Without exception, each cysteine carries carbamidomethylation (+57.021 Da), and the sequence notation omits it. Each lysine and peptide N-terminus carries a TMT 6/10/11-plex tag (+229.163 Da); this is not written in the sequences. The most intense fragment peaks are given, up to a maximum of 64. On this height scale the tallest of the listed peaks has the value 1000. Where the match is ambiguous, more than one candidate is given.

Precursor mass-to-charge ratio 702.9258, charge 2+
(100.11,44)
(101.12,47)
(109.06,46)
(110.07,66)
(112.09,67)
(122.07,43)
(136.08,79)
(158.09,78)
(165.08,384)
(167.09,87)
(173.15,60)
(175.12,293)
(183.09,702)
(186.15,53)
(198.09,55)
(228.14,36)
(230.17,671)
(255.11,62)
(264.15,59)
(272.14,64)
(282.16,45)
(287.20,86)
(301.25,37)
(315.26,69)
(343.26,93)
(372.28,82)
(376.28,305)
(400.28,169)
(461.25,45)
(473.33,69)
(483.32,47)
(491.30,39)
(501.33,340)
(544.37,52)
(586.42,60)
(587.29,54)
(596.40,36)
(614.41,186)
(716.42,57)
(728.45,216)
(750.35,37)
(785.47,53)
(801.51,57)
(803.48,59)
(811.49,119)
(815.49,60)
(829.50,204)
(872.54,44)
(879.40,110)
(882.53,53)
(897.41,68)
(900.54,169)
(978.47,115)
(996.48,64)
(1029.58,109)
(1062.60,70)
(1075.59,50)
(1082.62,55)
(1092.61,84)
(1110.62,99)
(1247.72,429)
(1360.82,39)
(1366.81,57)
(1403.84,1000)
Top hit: LGTTGGVVDK
Estimated confidence: 0.99
PTMs: only the fixed ones
Elemental formula: C56[13C]8H111N13[15N]2O19
Intensity explained: 30%
Backbone bonds with an ion: 8 of 9
Neutral mass: 1403.837 Da
Specificity: one end was not made by the enzyme
Order not fixed by the main ion series: none
Marked peaks: 230.17: tag ion; 315.26: a1; 343.26: b1; 372.28: a2; 376.28: y1; 400.28: b2; 473.33: a3; 483.32: b3-H2O; 491.30: y2; 501.33: b3; 716.42: b6; 728.45: y5-H2O; 785.47: y6-H2O; 803.48: y6; 815.49: b7; 1029.58: b9; 1062.60: y9

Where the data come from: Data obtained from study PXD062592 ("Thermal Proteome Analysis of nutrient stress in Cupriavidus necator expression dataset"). The sample derives from Cupriavidus necator H16. Sample conditions: strain: H16; material: cells. Protease: trypsin. Run on Q Exactive. Fragment peaks have been charge-reduced to 1+ wherever their charge could be determined.